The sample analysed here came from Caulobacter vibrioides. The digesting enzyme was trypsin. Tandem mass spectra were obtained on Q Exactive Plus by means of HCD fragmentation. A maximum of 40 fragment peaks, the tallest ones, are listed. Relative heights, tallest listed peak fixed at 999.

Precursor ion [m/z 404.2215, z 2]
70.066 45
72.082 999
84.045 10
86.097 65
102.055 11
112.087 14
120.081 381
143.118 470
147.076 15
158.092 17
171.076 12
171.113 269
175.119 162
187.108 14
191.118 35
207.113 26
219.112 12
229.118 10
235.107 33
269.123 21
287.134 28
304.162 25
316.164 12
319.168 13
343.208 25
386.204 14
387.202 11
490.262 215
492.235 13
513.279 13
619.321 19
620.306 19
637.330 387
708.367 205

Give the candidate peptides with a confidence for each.
1. VAFSVER 0.99

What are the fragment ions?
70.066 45 unassigned
72.082 999 immonium V
84.045 10 immonium E-18
86.097 65 unassigned
102.055 11 immonium E
112.087 14 immonium R-17
120.081 381 immonium F
143.118 470 a2
147.076 15 unassigned
158.092 17 y1-17
171.076 12 unassigned
171.113 269 b2
175.119 162 y1
187.108 14 internal SV
191.118 35 internal AF-28
207.113 26 internal FS-28
219.112 12 internal AF
229.118 10 internal VE
235.107 33 internal FS
269.123 21 unassigned
287.134 28 y2-17
304.162 25 y2
316.164 12 unassigned
319.168 13 y5^2
343.208 25 unassigned
386.204 14 y3-17
387.202 11 b4-18
490.262 215 y4
492.235 13 unassigned
513.279 13 unassigned
619.321 19 y5-18
620.306 19 y5-17
637.330 387 y5
708.367 205 y6

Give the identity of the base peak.
The peak at m/z 72.082 comes from immonium V, that is, the immonium ion of valine.

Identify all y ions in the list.
y1, y2, y4, y5 and y6.